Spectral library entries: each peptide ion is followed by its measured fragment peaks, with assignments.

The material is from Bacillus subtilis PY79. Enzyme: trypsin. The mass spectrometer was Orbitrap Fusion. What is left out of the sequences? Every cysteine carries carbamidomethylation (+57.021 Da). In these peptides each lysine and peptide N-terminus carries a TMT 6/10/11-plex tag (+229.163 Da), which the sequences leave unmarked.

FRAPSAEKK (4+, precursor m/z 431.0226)
110.072/0.07  175.120/0.04  176.160/0.03  188.160/0.02  230.171/0.17 [tag ion]  248.182/0.15  259.273/1.00  296.693/0.05
315.178/0.02  332.686/0.11  361.028/0.02  376.277/0.09 [y1]  377.240/0.04 [b1]  394.267/0.03  445.253/0.03  475.346/0.02
481.768/0.05  488.320/0.04  515.980/0.03  516.315/0.13 [b2-NH3]  521.654/0.07  533.341/0.10 [b2]  576.384/0.03 [a3]  576.408/0.02
587.352/0.10 [b3-NH3]  629.376/0.04  647.338/0.08  661.416/0.02  694.403/0.03  703.497/0.03  733.536/0.03 [y2]  771.437/0.02 [b5-NH3]
776.489/0.02  840.558/0.04  862.522/0.02  862.578/0.02 [y3]  863.521/0.05  903.548/0.02  933.617/0.07 [y4]  934.530/0.04
959.574/0.03  960.570/0.07  988.545/0.03 [b7]  995.610/0.02  1020.649/0.15 [y5]  1023.606/0.02  1117.704/0.16 [y6]  1133.664/0.03
1205.685/0.04  1229.667/0.02  1246.693/0.04  1249.685/0.05  1333.779/0.03  1334.782/0.03  1363.813/0.04  1388.792/0.10
1404.821/0.15  1406.817/0.23  1433.814/0.03  1463.841/0.02  1491.908/0.06  1563.947/0.42  1620.965/0.03  1721.073/0.24 [precursor]
Confidence: 99%

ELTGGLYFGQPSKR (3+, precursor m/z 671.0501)
110.071/0.05  120.081/0.06 [Imm-F]  136.076/0.08 [Imm-Y]  175.119/0.04 [y1]  176.160/0.02  178.231/0.04  188.160/0.02  230.171/0.16 [tag ion]
248.181/0.08  259.273/0.61  331.219/0.04 [a1]  344.214/0.01  359.214/0.07 [b1]  376.277/0.04  445.262/0.07  472.299/0.03 [b2]
514.320/0.02  530.352/0.04  558.346/0.12  573.347/0.02 [b3]  602.384/0.01 [y3-NH3]  607.386/0.04  630.367/0.01 [b4]  643.437/0.02
656.432/0.03  687.390/0.11 [b5]  699.438/0.10 [y4-NH3]  716.463/0.10 [y4]  730.461/0.02  770.932/0.02  772.479/0.04 [a6]  800.474/0.15 [b6]
884.518/0.02 [y6-NH3]  901.544/0.07 [y6]  927.014/0.03  935.543/0.02 [a7]  947.668/0.01  963.538/0.09 [b7]  1048.613/0.07 [y7]  1110.605/0.01 [b8]
1143.793/0.05  1167.633/0.03 [b9]  1183.640/0.03  1211.678/0.05 [y8]  1281.680/0.02  1295.688/0.01 [b10]  1303.819/0.02  1360.843/0.04
1382.735/0.02  1438.807/0.04 [y11]  1496.807/0.01  1539.846/0.06 [y12]  1570.948/0.01  1587.974/0.01  1652.943/0.05 [y13]  1653.946/0.06 [y13 13C]
1695.893/0.03  1697.887/0.04  1781.979/0.03  1835.993/0.10  1854.017/0.59  1968.123/0.02  1994.137/0.03  2011.143/1.00 [precursor]
Confidence: 99%

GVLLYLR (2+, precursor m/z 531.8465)
110.072/0.07  112.088/0.01 [Imm-R-NH3]  115.087/0.01  116.071/0.02  120.081/0.03  136.076/0.15 [Imm-Y]  156.114/0.02  158.093/0.04 [y1-NH3]
159.092/0.01  175.120/0.23 [y1]  176.160/0.02  178.234/0.02  188.160/0.03  227.176/0.01  228.135/0.01  230.171/0.19 [tag ion]
246.166/0.02  248.182/0.26  249.161/0.05  259.198/0.02 [a1]  259.263/0.48  259.275/0.48  270.182/0.01  277.156/0.02
287.193/0.05 [b1]  288.204/0.02 [y2]  313.225/0.01  341.220/0.02  342.217/0.01  343.256/0.01  358.267/0.05 [a2]  376.277/0.06
386.262/0.13 [b2]  390.241/0.02 [internal LLY]  426.304/0.02  434.242/0.04 [y3-NH3]  451.268/0.02 [y3]  454.304/0.02  457.257/0.02  471.352/0.03 [a3]
477.326/0.03  499.347/0.33 [b3]  513.337/0.02  541.348/0.07  547.326/0.01 [y4-NH3]  564.354/0.03 [y4]  573.347/0.02  584.436/0.05 [a4]
590.411/0.02  612.431/0.46 [b4]  617.370/0.02  627.436/0.02  677.437/0.05 [y5]  704.496/0.03  747.500/0.07 [a5]  775.495/0.25 [b5]
833.527/0.08  887.538/0.07  888.612/0.04  904.560/0.65  933.558/0.01  1027.657/0.01  1044.681/0.01  1062.692/1.00 [precursor]
Confidence: 99%